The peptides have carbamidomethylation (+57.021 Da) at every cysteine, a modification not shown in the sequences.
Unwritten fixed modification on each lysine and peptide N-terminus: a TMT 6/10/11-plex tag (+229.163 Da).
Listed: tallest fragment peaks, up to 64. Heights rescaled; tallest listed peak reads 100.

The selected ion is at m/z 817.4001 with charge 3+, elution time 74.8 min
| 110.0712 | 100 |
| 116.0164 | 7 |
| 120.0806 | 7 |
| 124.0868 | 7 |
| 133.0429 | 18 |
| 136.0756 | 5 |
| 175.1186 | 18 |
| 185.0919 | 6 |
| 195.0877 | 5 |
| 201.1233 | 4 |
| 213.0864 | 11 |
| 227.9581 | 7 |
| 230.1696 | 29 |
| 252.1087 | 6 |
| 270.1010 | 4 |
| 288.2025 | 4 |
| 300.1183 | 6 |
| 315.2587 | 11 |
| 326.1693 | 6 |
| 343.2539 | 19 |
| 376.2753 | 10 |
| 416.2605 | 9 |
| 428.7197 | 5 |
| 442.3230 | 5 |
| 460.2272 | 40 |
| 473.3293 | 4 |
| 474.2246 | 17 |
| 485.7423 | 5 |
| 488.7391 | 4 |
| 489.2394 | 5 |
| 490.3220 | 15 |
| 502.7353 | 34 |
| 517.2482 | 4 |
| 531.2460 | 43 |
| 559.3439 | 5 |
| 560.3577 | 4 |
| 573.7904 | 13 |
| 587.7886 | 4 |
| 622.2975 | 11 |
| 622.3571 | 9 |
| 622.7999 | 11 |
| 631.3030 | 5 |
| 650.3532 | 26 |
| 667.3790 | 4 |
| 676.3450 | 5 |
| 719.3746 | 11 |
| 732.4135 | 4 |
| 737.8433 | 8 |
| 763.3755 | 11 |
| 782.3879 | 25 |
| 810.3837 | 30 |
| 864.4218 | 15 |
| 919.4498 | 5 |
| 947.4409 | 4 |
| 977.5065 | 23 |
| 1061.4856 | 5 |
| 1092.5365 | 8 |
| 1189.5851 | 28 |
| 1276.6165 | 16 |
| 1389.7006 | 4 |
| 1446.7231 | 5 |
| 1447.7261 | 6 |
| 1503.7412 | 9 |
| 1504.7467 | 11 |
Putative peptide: IFCCHGGLSPDLTSMEQIR
Posterior probability: 99%
Mods: only the fixed ones; Mass error: +1.2 ppm; Bonds covered: 17 of 18; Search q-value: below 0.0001; Observed mass: 2449.178 Da
Peak identities: [(175.1186, "y1"), (288.2025, "y2"), (416.2605, "y3"), (676.3450, "y5"), (763.3755, "y6"), (864.4218, "y7"), (977.5065, "y8"), (1092.5365, "y9"), (1189.5851, "y10"), (1276.6165, "y11"), (1389.7006, "y12"), (1446.7231, "y13"), (1503.7412, "y14"), (343.2539, "b1"), (490.3220, "b2"), (650.3532, "b3"), (810.3837, "b4"), (947.4409, "b5"), (474.2246, "b5(2+)"), (502.7353, "b6(2+)"), (1061.4856, "b7"), (531.2460, "b7(2+)"), (587.7886, "b8(2+)"), (631.3030, "b9(2+)"), (622.2975, "b9-H2O(2+)"), (315.2587, "a1"), (622.3571, "a3"), (782.3879, "a4"), (919.4498, "a5"), (185.0919, "int SP"), (195.0877, "int HG"), (201.1233, "int LS"), (213.0864, "int PD"), (252.1087, "int HGG"), (300.1183, "int SPD"), (326.1693, "int PDL"), (110.0712, "immonium H"), (120.0806, "immonium F"), (133.0429, "immonium C(cam)"), (230.1696, "whole tag"), (622.7999, "b9-H2O(2+) iso1"), (1447.7261, "y13 iso1"), (1504.7467, "y14 iso1")]

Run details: Sampled organism(s): Drosophila melanogaster. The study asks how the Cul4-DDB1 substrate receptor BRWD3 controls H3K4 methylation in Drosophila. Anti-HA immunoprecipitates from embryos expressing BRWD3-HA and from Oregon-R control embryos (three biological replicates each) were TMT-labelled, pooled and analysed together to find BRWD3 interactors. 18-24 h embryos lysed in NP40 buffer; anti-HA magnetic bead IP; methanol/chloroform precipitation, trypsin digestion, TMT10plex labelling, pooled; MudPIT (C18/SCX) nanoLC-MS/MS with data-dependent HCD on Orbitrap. Sample conditions: material: embryos; time: 18-24 h after egg laying; extract: anti-HA immunoprecipitation; mixed conditions: BRWD3-HA IP and Oregon-R control IP, 3 replicates each. Peptides were generated by digestion with trypsin. How were the spectra acquired? On Orbitrap Fusion, using HCD.